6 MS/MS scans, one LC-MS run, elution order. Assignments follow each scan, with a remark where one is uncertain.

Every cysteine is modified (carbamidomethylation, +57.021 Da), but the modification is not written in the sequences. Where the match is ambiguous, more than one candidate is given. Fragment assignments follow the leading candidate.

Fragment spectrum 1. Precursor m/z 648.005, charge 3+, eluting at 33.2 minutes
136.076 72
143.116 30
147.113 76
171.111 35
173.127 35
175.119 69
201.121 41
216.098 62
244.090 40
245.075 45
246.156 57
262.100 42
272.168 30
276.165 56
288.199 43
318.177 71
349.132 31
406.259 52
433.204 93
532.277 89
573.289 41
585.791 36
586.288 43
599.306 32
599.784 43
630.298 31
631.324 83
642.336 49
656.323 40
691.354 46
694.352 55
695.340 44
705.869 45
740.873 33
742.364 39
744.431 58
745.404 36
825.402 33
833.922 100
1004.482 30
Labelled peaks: 147.11 y1 +K, 318.18 y3 +GN, 433.20 y4 +N[Deamidated], 532.28 y5 +V, 744.43 y7 +LV, 691.35 y13++, 833.92 y16++ +GEV, 276.17 b2 +FK, 705.87 b13++, 825.40 y16-NH3++, 642.34 parent-NH3+++
Top candidate: FKGEVKAEDGHLVVN[Deamidated]GNK (highly likely)

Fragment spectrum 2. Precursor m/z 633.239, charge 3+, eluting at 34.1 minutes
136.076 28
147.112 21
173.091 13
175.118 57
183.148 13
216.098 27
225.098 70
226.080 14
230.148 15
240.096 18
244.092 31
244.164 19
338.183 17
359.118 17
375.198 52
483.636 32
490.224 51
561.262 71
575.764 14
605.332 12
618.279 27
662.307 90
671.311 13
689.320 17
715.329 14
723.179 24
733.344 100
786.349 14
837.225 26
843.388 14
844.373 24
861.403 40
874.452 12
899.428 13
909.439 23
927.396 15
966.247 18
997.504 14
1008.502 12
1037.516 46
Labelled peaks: 175.12 y1 +R, 375.20 y3 +AE, 490.22 y4 +D, 561.26 y5 +A, 662.31 y6 +T, 733.34 y7 +A, 861.40 y8 +Q, 244.09 b2 +NE, 359.12 b3 +D, 723.18 b6 +PD[Cation:Fe]V, 837.23 b7 +N, 715.33 y7-H2O, 843.39 y8-H2O, 844.37 y8-NH3, 226.08 b2-H2O, 216.10 a2, 173.09 int(AT)
Top candidate: NEDPDVNEAQATADAER plus an iron(III) ion in place of three protons (+52.911 Da), site not determined (highly likely)

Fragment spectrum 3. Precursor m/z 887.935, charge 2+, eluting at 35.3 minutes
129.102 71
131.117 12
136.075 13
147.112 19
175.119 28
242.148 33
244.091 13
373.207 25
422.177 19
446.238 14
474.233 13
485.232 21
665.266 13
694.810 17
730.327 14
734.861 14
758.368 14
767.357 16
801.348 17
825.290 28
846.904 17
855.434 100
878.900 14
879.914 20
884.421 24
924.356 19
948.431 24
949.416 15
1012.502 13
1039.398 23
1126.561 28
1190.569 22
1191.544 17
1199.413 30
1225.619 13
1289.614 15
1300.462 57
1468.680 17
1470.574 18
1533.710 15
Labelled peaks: 175.12 y1 +R, 801.35 y6, 948.43 y7 +F, 1190.57 y9 +NK, 1289.61 y10 +V, 242.15 b2 +IQ, 485.23 b4 +NE, 884.42 y7-CH4SO, 1126.56 y9-CH4SO, 1225.62 y10-CH4SO, 855.43 parent-CH4SO++, 878.90 parent-NH3++, 136.08 Y immonium
Top candidate: IQNEVNKFNTYTM[Oxidation]R via the M+1 peak (highly likely)

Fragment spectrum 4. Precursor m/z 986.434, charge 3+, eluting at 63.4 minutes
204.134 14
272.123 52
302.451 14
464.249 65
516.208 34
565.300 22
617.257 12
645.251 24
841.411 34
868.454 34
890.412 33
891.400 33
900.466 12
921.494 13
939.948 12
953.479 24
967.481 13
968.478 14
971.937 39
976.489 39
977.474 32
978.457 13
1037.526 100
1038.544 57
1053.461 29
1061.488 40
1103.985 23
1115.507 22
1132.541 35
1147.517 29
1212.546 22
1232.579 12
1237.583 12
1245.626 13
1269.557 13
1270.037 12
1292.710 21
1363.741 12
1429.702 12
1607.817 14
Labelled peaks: 204.13 y2 +GK, 464.25 y4 +PY, 565.30 y5 +T, 841.41 y7 +FE, 1037.53 y9 +PV, 890.41 y16++, 971.94 y17++ +Y, 1053.46 y18++ +Y, 1103.99 y19++ +T, 1147.52 y20++ +S, 272.12 b3 +VGD, 1115.51 y20-CH4SO++, 516.21 b5-NH3, 645.25 b6-NH3
Top candidate: VGDFNESTYYM[Oxidation]EGNTGHPVFETPYGK via the M+2 peak (more likely than not); else VGDFN[Deamidated]ESTYYM[Oxidation]EGNTGHPVFETPYGK via the M+1 peak (less likely)
The 1 Da shift has two readings: isotope or deamidation.

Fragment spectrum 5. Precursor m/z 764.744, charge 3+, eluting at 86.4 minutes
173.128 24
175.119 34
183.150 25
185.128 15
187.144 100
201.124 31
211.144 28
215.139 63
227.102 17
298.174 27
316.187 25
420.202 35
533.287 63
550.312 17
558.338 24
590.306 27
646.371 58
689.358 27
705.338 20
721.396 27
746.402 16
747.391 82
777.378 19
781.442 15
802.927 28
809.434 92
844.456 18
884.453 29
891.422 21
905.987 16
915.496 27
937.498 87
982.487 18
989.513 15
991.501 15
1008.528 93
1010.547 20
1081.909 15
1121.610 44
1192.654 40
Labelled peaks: 175.12 y1 +R, 420.20 y3 +NM, 533.29 y4 +I, 646.37 y5 +L, 809.43 y6 +Y, 937.50 y7 +Q, 1008.53 y8 +A, 1121.61 y9 +L, 1192.65 y10 +A, 747.39 y13++ +DSV, 215.14 b2 +TI, 316.19 b3 +T, 991.50 y8-NH3, 298.17 b3-H2O, 982.49 b10-H2O, 187.14 a2, 185.13 int(AL)
Top candidate: TITITGNPDSVALAQYLINMR via the M+1 peak (almost certain)

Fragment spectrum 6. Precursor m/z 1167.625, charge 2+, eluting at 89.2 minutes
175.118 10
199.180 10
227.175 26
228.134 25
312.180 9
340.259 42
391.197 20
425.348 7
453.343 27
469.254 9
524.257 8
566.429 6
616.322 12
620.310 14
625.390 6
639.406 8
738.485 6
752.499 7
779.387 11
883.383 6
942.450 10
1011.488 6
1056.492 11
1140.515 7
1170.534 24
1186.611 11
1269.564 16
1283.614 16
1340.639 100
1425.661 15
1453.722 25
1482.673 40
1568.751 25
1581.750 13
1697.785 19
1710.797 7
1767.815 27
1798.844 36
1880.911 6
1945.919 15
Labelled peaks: 620.31 y5, 1011.49 y8 +YEV, 1140.52 y9 +E, 1269.56 y10 +E, 1425.66 y12 +GV, 1482.67 y13 +G, 1581.75 y14 +V, 1710.80 y15 +E, 1767.82 y16 +G, 1880.91 y17 +L, 227.18 b2 +LI, 340.26 b3 +I, 453.34 b4 +L, 566.43 b5 +L, 752.50 b7 +GE, 199.18 a2, 425.35 a4
Top candidate: LIILLGEVGGVEEYEVCEALK via the M+1 peak (almost certain)

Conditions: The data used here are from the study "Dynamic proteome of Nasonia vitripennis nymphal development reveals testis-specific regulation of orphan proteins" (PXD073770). Species of origin: Nasonia vitripennis. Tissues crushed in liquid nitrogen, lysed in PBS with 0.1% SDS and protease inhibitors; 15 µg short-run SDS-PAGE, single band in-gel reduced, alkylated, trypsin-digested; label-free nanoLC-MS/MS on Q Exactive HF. Proteins were cut into peptides with trypsin. Mass spectrometer: Q Exactive HF.